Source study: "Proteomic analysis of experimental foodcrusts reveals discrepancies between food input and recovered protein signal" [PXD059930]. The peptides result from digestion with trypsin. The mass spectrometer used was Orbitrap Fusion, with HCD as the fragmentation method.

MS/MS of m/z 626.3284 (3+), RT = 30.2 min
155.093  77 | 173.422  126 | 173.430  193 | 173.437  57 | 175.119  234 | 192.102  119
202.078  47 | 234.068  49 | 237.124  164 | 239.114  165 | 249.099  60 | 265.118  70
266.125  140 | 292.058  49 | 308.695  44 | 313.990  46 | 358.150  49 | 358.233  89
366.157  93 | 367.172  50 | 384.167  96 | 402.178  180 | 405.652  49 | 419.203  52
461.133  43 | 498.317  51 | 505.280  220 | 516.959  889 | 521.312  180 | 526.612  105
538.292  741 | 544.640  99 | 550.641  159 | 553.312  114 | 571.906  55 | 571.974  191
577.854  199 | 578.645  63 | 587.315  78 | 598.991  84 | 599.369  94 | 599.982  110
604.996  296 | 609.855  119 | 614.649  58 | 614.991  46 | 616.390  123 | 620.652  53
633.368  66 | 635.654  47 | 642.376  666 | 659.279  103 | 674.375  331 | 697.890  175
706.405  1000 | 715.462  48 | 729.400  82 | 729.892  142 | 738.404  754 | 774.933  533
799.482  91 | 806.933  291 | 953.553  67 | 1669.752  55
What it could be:
#1 YTHQEIAM(ox)ATVTALRR, 0.99
PTMs: oxidation on M8
Chemical formula: C80H133N25O25S
Mass error: +0.5 ppm
Explained intensity: 65%
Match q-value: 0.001
Protein's organism: Salmo salar
Observed mass: 1875.963 Da
Order not fixed by the main ion series: A7-T10, T12-R15
Ions assigned:
y1 175.119
y5 616.390
y5^2+ 308.695
y6 715.462
y6^2+ 358.233
y10^2+ 553.312
y11^2+ 609.855
y12^2+ 674.375
y13^2+ 738.404
y14^2+ 806.933
y14^3+ 538.292
y15^3+ 571.974
b2 265.118
b3 402.178
b5 659.279
y4-NH3 498.317
y5-NH3 599.369
y7-NH3 799.482
y10-CH4SO^2+ 521.312
y11-CH4SO^2+ 577.854
y12-CH4SO^2+ 642.376
y13-CH4SO^2+ 706.405
y13-H2O^2+ 729.400
y13-NH3^2+ 729.892
y14-CH4SO^2+ 774.933
b3-H2O 384.167
a2 237.124
precursor-CH4SO^3+ 604.996
precursor-NH3^3+ 620.652
internal THQ 367.172